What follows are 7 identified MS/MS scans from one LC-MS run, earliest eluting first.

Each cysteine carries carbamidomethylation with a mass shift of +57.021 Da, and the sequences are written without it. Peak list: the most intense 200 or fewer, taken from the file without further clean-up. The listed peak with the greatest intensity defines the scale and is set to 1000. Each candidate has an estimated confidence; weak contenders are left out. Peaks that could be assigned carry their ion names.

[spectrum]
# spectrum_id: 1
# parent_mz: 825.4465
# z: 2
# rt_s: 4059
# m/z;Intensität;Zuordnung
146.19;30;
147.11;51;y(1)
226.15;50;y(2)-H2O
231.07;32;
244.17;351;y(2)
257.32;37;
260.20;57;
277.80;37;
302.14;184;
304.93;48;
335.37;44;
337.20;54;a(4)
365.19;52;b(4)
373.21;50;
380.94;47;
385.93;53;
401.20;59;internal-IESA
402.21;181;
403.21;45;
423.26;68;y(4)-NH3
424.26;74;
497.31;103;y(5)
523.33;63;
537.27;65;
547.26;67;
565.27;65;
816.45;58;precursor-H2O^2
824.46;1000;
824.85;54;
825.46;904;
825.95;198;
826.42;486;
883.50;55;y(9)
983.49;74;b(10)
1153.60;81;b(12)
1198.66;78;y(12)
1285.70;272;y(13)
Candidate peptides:
1. GIGHSTTIESAVGPVPK (90%)
Bonds covered: 7 of 16

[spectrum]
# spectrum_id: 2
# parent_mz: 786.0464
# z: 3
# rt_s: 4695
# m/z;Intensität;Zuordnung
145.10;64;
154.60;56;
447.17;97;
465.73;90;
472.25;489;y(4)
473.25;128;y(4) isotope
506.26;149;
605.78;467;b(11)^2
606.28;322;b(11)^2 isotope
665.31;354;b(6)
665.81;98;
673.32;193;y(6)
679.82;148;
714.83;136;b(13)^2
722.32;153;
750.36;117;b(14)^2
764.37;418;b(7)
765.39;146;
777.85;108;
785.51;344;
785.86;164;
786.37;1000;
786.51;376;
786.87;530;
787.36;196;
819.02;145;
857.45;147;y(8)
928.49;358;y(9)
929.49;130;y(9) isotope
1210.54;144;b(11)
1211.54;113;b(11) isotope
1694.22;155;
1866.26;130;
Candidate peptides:
1. RHDGQAVTTEDFAAAISNPNNK (90%)
Bonds covered: 7 of 21

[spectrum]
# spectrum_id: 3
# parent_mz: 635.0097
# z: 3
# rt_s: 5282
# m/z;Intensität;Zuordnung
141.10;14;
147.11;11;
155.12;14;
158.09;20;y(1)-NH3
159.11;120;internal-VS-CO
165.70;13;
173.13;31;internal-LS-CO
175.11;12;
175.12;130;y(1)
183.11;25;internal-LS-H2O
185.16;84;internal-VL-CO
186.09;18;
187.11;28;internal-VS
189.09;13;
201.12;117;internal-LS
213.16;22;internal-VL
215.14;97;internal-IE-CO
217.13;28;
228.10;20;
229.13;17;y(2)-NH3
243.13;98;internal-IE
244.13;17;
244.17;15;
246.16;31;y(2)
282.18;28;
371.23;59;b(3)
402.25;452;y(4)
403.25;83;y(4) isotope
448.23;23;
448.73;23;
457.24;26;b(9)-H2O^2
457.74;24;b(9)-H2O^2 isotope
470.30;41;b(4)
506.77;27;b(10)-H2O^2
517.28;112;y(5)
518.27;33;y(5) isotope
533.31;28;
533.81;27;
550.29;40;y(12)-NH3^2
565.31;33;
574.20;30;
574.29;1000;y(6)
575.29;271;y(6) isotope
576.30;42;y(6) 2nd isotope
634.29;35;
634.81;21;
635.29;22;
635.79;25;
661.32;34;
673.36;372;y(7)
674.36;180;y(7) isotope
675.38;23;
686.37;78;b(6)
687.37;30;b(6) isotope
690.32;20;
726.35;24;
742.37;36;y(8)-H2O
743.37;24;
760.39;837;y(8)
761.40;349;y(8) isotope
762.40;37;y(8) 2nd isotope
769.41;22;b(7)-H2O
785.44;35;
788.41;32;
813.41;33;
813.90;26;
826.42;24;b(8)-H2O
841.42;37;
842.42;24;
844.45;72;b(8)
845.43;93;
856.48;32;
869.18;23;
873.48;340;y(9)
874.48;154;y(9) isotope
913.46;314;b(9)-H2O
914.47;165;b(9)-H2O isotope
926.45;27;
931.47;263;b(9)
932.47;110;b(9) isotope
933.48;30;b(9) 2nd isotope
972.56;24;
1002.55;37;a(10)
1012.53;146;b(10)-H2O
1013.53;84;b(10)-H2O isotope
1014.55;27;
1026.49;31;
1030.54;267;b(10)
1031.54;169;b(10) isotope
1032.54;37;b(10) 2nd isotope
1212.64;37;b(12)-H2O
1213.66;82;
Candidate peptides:
1. KIEVSETGSVLSVGDGVAR (99%)
Bonds covered: 13 of 18

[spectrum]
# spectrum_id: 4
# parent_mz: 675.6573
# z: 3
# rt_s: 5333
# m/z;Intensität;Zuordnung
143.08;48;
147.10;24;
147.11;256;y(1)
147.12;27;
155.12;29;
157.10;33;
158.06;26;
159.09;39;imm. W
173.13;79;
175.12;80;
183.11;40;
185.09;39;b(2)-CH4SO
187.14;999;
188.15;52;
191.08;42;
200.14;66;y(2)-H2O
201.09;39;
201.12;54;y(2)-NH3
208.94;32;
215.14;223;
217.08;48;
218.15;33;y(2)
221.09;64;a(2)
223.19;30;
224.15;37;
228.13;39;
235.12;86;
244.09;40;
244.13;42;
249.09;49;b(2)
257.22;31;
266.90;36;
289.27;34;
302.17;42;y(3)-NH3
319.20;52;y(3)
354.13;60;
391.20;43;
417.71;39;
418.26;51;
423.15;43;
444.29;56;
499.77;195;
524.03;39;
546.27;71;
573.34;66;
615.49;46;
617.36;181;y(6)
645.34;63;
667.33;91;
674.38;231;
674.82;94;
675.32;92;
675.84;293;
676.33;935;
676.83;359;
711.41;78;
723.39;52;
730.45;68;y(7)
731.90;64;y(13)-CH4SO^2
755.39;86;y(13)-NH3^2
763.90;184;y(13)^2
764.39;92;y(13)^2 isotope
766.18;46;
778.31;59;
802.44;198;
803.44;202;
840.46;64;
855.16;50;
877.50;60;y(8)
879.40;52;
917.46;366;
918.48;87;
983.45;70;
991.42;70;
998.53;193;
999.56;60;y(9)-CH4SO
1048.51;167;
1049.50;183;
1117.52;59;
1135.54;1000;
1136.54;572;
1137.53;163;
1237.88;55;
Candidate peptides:
1. M[Oxidation]TSYPHTQWM[Oxidation]LGQLTAK (99%)
Bonds covered: 8 of 16
Likely interfering peptide: TISMDQTEGLVR [z=2] - 175.12 [y(1)]; 215.14 [b(2)]; 444.29 [y(4)]; 573.34 [y(5)]; 674.38 [y(6)]; 802.44 [y(7)]; 1048.51 [y(9)]; 1135.54 [y(10)]

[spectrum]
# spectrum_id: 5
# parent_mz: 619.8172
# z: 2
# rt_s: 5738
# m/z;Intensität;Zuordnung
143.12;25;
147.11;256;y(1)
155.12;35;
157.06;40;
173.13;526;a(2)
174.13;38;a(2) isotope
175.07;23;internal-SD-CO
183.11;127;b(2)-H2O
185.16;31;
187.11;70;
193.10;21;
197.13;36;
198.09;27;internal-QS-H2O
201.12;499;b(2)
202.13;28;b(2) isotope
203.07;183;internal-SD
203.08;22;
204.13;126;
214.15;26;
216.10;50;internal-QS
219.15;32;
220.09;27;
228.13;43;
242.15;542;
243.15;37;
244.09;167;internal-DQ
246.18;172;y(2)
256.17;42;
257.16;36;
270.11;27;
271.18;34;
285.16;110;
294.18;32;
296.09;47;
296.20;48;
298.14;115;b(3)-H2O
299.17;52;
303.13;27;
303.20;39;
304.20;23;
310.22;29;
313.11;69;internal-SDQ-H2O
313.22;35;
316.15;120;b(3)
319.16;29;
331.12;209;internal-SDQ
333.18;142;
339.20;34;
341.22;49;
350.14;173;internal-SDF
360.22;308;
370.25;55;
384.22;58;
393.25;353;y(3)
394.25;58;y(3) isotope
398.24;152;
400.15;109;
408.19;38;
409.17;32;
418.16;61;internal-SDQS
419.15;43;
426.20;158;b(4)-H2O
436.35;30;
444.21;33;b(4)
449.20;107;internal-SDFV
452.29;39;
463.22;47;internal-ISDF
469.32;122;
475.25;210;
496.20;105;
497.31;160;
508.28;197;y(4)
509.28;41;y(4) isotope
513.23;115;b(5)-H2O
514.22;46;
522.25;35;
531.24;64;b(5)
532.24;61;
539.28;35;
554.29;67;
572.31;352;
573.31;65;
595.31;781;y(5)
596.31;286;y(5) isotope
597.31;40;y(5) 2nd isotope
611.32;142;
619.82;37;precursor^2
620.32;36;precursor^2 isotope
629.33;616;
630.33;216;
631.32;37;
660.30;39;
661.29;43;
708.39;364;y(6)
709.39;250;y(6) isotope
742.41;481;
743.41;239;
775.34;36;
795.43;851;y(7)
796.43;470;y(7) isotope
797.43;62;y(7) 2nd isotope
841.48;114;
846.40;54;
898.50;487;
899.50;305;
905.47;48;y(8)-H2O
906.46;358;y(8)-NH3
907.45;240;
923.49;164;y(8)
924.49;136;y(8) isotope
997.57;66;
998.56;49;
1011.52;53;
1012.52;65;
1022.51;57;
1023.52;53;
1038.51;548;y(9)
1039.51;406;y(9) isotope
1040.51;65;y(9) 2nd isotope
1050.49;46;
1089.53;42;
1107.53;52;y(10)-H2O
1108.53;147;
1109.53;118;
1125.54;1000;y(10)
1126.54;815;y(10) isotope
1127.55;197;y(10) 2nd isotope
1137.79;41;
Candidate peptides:
1. ISDQSISDFVK (99%)
Bonds covered: 10 of 10

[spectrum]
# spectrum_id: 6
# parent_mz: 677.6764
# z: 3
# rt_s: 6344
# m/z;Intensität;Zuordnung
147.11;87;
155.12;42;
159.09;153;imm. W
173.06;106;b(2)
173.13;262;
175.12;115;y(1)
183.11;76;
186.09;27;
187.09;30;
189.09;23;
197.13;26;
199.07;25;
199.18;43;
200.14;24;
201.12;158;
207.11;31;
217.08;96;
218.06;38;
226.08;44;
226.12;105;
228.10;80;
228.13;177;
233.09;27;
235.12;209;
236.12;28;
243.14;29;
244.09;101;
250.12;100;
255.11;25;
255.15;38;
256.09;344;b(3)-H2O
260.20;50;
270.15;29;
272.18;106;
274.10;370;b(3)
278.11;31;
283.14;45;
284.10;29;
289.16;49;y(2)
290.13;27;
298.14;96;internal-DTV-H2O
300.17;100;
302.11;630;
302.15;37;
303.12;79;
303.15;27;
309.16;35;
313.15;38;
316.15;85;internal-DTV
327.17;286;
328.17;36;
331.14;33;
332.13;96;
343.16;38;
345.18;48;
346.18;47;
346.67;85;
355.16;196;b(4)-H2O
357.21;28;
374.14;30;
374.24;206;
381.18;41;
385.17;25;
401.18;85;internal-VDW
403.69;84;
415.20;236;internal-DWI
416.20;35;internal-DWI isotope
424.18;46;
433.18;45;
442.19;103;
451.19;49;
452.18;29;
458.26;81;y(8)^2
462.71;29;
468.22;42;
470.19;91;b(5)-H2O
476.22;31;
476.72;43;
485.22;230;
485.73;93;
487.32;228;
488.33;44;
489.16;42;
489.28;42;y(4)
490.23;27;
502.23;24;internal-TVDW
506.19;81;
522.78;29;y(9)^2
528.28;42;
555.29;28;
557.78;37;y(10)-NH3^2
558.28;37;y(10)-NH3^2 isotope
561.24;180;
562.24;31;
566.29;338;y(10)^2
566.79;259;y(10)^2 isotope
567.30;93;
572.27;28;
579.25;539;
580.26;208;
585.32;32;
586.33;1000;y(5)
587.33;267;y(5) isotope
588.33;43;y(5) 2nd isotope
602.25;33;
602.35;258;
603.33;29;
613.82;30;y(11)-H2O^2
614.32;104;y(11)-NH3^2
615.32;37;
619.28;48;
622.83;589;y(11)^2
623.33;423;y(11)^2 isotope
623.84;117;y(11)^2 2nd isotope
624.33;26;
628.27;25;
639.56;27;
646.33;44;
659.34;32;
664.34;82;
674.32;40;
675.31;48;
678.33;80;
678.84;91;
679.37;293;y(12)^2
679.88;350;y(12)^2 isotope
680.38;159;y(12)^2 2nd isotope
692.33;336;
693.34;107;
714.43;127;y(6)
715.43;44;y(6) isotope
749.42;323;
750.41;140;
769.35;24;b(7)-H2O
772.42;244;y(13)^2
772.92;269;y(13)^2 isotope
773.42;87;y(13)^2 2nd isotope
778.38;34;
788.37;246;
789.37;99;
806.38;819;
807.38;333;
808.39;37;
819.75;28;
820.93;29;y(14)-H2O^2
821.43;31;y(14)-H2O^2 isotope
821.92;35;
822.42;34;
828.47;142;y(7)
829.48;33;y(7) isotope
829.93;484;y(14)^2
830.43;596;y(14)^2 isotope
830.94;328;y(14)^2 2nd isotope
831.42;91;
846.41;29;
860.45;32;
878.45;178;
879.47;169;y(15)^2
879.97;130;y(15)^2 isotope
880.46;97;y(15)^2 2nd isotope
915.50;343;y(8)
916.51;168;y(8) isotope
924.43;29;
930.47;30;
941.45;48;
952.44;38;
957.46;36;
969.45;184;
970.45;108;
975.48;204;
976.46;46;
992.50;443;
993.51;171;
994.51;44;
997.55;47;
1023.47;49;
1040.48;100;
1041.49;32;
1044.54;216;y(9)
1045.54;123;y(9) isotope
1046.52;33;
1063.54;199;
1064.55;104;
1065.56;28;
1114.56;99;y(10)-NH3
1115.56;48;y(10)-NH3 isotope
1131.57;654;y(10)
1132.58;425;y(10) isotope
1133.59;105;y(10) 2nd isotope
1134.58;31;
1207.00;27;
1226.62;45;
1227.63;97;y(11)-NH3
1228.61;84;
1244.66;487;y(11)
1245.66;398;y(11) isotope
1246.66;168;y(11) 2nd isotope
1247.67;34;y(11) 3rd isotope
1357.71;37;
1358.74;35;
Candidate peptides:
1. GDTVDWILSESNKPTVNR (99%)
Bonds covered: 15 of 17

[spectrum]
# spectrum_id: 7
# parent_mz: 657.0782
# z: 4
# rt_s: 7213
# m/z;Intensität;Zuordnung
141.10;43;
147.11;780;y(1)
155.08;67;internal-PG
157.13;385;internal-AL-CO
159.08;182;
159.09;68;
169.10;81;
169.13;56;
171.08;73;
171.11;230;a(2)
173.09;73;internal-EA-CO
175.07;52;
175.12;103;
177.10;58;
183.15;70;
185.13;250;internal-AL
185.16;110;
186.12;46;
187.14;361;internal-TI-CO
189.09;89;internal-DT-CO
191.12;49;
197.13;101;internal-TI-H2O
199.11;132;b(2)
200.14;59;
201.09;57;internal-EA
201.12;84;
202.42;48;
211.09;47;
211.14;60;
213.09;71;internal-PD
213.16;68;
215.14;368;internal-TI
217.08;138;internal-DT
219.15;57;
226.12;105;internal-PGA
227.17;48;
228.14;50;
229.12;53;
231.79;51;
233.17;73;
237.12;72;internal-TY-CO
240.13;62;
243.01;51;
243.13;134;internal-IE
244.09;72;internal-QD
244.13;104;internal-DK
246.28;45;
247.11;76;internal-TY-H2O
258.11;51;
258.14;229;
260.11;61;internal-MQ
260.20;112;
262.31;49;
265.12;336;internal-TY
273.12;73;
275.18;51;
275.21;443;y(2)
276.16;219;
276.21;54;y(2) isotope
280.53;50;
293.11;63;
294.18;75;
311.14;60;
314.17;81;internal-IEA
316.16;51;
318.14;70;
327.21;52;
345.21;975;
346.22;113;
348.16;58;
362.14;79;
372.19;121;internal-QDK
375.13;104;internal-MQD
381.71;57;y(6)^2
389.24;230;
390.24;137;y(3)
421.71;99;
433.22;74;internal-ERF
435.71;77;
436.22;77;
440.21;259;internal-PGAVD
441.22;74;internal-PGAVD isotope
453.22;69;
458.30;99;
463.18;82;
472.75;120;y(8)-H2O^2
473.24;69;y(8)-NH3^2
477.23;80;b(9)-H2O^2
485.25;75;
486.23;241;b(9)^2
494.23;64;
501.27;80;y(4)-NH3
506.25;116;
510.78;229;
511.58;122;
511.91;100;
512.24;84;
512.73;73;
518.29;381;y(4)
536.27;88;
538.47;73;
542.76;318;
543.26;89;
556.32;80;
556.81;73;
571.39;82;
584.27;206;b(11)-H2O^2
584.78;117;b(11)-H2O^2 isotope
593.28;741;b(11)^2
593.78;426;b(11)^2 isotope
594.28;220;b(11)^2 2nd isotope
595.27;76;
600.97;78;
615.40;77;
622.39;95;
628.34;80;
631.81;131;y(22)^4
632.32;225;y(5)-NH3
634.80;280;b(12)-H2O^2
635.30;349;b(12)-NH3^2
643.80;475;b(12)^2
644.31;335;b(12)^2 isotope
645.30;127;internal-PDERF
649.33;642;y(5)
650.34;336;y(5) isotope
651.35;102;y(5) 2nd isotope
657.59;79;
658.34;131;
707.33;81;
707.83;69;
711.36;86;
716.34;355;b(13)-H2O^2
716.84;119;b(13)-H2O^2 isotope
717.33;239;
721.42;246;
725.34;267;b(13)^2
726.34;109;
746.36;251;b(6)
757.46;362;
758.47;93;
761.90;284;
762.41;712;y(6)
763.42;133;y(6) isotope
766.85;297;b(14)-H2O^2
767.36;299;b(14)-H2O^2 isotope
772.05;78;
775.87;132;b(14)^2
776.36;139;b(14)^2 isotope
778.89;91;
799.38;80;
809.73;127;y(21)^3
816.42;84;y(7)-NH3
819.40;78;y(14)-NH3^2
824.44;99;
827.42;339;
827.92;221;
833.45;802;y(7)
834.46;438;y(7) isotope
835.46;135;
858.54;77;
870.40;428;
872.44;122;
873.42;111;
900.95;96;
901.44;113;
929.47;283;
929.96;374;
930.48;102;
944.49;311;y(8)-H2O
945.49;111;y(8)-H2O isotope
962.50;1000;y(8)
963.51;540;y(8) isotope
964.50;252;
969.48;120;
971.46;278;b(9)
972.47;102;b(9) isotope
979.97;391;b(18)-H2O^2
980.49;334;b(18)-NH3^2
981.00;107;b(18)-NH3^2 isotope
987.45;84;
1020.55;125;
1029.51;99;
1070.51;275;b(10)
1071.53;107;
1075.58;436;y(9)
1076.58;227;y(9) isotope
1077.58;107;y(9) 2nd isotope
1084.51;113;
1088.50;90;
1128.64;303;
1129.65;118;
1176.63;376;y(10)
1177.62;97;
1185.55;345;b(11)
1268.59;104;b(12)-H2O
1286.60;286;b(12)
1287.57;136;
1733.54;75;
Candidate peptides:
1. TPDERFPGAVDTYTIEALMQDKK (99%)
Bonds covered: 17 of 22

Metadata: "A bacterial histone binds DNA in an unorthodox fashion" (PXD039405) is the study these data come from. The study tests whether the histone-fold protein Bd0055 is an abundant chromatin component in the predatory bacterium Bdellovibrio bacteriovorus. Label-free proteomics was done on whole cell extracts of attack-phase cells and on sucrose-gradient fractions (soluble top fraction versus nucleoid fraction) to measure protein abundance and nucleoid enrichment. This deposit holds whole cell extract runs and top-fraction runs, each in duplicate. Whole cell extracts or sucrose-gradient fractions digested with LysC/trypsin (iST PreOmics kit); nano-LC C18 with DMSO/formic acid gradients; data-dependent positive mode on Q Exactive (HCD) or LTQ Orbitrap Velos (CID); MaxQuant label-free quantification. The sample: organism: Bdellovibrio bacteriovorus; material: cells; extract: whole cell extract; method: Q Exactive, HCD, 120 min gradient. Proteins were subjected to digestion with trypsin. Fragment ions were generated by HCD.